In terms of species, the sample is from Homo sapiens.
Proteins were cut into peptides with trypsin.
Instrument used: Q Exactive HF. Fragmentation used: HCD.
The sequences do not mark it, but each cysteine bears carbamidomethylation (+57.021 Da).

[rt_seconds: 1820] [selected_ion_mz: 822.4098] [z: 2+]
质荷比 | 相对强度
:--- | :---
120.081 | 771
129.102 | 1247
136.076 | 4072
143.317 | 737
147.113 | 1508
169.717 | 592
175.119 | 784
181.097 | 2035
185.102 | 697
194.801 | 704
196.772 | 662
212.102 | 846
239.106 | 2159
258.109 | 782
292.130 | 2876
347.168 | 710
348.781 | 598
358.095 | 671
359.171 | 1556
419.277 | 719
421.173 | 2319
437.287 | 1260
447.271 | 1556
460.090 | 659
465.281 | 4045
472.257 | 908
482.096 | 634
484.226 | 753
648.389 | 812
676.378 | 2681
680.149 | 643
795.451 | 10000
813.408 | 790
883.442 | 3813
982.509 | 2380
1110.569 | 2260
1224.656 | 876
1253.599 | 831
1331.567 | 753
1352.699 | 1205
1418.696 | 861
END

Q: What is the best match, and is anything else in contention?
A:
* YQELQVSAQLHGDR - secure

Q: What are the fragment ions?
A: 136.076 = imm Y, 175.119 = y(1), 292.130 = b(2), 347.168 = y(3), 421.173 = b(3), 484.226 = y(4), 813.408 = p-H2O 2+, 883.442 = y(8), 982.509 = y(9), 1110.569 = y(10), 1352.699 = y(12)

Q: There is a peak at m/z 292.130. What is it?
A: m/z: 292.130 | Ion: b(2) | Description: the first 2 residues (YQ), charge 1+

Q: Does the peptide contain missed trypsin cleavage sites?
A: There are none.